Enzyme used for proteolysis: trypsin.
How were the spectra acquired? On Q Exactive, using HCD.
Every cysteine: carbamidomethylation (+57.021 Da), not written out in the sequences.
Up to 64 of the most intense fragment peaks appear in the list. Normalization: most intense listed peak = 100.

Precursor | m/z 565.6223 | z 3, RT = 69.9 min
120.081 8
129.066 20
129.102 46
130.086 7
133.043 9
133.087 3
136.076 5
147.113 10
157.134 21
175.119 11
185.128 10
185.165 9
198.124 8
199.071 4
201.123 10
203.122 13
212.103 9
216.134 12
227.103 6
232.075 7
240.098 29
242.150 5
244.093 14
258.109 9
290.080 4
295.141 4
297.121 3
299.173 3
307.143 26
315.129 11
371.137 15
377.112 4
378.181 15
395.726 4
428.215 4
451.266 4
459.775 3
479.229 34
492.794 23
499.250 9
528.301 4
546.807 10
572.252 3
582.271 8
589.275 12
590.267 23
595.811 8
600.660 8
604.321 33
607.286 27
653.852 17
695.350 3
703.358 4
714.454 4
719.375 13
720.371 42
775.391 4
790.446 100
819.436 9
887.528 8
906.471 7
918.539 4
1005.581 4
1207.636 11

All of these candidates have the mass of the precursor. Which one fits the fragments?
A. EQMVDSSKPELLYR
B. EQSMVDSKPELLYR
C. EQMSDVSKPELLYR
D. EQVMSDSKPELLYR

Which one? A, EQMVDSSKPELLYR.

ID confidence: 99%
Peak annotations: 136.076 is Imm-Y, 175.119 is y1, 240.098 is b2-H2O, 258.109 is b2, 371.137 is b3-H2O, 395.726 is y6^2+, 451.266 is y3, 459.775 is y7^2+, 546.807 is y9^2+, 595.811 is y10-NH3^2+, 604.321 is y10^2+, 653.852 is y11^2+, 719.375 is y12^2+, 790.446 is y6, 918.539 is y7, 1005.581 is y8, 1207.636 is y10
Likely co-fragmented peptide: ALNEACESVIQTACK (3+), giving 147.113 is y1, 185.128 is b2, 299.173 is b3, 307.143 is y2, 378.181 is y3, 428.215 is b4, 479.229 is y4, 499.250 is b5, 607.286 is y5, 720.371 is y6, 819.436 is y7, 906.471 is y8